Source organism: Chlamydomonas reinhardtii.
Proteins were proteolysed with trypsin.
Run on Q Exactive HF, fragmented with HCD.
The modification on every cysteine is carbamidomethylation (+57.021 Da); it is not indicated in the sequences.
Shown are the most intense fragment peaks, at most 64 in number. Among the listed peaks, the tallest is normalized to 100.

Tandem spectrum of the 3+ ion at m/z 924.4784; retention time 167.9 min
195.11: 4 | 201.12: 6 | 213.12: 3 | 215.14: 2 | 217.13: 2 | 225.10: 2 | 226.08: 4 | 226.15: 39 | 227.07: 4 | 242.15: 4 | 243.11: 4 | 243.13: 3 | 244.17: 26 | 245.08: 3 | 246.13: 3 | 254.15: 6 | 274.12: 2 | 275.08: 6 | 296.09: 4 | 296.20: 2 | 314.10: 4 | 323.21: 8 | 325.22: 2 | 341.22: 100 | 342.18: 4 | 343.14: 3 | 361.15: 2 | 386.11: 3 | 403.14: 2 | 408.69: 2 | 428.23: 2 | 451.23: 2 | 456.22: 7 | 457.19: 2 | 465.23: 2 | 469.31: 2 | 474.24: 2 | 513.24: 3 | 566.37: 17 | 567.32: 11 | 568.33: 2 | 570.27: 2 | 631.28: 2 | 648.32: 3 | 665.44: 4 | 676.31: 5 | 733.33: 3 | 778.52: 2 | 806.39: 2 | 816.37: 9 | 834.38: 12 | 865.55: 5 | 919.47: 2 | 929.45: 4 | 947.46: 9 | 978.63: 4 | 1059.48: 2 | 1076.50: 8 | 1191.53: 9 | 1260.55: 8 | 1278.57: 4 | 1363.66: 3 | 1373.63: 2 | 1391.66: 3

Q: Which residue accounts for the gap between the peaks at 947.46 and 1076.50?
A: Subtraction gives 129.04, which matches the residue mass of glutamate (E) (129.04).

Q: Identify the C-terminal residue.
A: Lysine, written K.

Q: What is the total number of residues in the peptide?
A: The peptide is 25 residues long.

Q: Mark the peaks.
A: y3 (341.22), y2-H2O (226.15), y2 (244.17), y5 (566.37), b8 (834.38), b8-H2O (816.37), b9 (947.46), b11 (1191.53), y3-H2O (323.21), b12-H2O (1260.55), b10 (1076.50), b4 (456.22), internal NC (275.08), internal SL (201.12), y8 (865.55), b6 (676.31), b12 (1278.57), y6 (665.44), internal QN (243.11), b9-H2O (929.45), internal ED-H2O (227.07), b2 (195.11), b3 (342.18), internal LQ (242.15), y9 (978.63), b13 (1391.66), b5 (513.24), a6 (648.32), internal CLS-H2O (343.14), internal ED (245.08), b7 (733.33), internal CL-CO (246.13), internal IE (243.13), a8 (806.39), a9 (919.47), internal QNC (403.14), b13-H2O (1373.63), y7 (778.52), y4 (469.31), internal CL (274.12), internal CLS (361.15), internal TI (215.14), internal CLSL (474.24), internal VPK (325.22), a4 (428.23), b10-NH3 (1059.48)

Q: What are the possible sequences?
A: PPFNGYGTIEDSLQNCLSLVPKPPK (near certain)